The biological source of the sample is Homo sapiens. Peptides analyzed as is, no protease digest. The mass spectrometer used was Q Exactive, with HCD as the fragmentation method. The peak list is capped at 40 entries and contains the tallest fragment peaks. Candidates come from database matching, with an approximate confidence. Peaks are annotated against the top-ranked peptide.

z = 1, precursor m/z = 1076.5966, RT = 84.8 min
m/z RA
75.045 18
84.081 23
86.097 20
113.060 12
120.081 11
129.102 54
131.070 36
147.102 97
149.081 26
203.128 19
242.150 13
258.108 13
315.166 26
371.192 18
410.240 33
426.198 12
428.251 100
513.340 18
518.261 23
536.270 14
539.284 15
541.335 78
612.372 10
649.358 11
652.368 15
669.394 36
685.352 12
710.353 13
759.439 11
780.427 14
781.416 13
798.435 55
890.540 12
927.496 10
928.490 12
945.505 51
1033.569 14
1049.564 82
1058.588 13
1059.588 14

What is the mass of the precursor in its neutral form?
The m/z less the proton mass (1.00728), all multiplied by 1, is 1075.589 Da.

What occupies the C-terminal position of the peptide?
The residue is leucine or isoleucine (L/I).

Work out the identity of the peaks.
y(4)+ at 536.270, y(5)+ at 649.358, y(7)+ at 890.540, b(3)+ at 315.166, b(4)+ at 428.251, b(5)+ at 541.335, b(6)+ at 669.394, b(7)+ at 798.435, b(8)+ at 945.505, y(4)-H2O+ at 518.261, b(4)-H2O+ at 410.240, b(6)-NH3+ at 652.368, b(7)-H2O+ at 780.427, b(7)-NH3+ at 781.416, b(8)-H2O+ at 927.496, a(5)+ at 513.340, precursor-H2O+ at 1058.588, int(IQ) at 242.150, int(QE) at 258.108, int(IQE) at 371.192, imm(K-NH3) at 84.081, imm(L/I) at 86.097, imm(F) at 120.081, precursor-H2O+ iso1 at 1059.588

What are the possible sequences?
GEKIIQEFL
How sure: 0.99

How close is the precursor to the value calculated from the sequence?
Expected m/z 1076.5986; deviation -1.9 ppm.

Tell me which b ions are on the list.
b3, b4, b5, b6, b7 and b8.

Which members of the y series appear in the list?
y4, y5 and y7.